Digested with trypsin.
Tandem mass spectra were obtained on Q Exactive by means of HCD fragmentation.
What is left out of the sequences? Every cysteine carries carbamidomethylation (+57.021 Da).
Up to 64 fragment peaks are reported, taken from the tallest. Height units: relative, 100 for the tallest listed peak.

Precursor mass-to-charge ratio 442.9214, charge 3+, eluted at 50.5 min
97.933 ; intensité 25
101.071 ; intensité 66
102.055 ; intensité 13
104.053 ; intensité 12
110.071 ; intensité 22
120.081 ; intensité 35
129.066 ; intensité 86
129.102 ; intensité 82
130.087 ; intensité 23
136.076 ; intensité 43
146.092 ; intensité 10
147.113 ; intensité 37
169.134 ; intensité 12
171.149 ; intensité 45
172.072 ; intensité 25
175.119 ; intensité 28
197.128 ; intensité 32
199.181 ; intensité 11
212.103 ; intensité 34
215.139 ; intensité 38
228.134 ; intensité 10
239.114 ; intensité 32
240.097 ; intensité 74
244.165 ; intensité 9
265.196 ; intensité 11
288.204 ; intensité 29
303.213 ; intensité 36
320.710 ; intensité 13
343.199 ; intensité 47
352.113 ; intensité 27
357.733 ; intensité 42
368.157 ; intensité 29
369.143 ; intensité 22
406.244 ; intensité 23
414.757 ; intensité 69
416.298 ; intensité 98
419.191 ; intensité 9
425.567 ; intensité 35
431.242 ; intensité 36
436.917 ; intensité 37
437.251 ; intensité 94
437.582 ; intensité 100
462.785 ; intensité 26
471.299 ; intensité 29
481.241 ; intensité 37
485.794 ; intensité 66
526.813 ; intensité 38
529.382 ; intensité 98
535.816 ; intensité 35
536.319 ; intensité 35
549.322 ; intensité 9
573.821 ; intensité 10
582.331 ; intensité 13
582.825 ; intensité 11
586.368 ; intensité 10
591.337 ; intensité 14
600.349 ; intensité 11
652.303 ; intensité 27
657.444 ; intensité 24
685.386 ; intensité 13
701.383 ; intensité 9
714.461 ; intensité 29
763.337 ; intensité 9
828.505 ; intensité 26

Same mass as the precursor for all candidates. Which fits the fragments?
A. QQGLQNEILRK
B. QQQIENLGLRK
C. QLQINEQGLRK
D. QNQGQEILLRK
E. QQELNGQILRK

The answer is E, QQELNGQILRK.

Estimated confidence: 99%
Assignments:
101.071  a1+
102.055  imm(E)
129.102  y1-H2O+
130.087  y1-NH3+
147.113  y1+
172.072  internal NG
228.134  internal LN
239.114  b2-H2O+
240.097  b2-NH3+
265.196  y4++
303.213  y2+
320.710  y5-NH3++
357.733  y6++
368.157  b3-H2O+
369.143  b3-NH3+
406.244  y7-NH3++
414.757  y7++
416.298  y3+
436.917  parent-H2O+++
437.251  parent-NH3+++
437.582  parent-NH3+++ isotope
462.785  y8-NH3++
471.299  y8++
481.241  b4-H2O+
526.813  y9-H2O++
529.382  y4+
535.816  y9++
536.319  y9++ isotope
591.337  y10-NH3++
652.303  b6-H2O+
657.444  y5+
714.461  y6+
828.505  y7+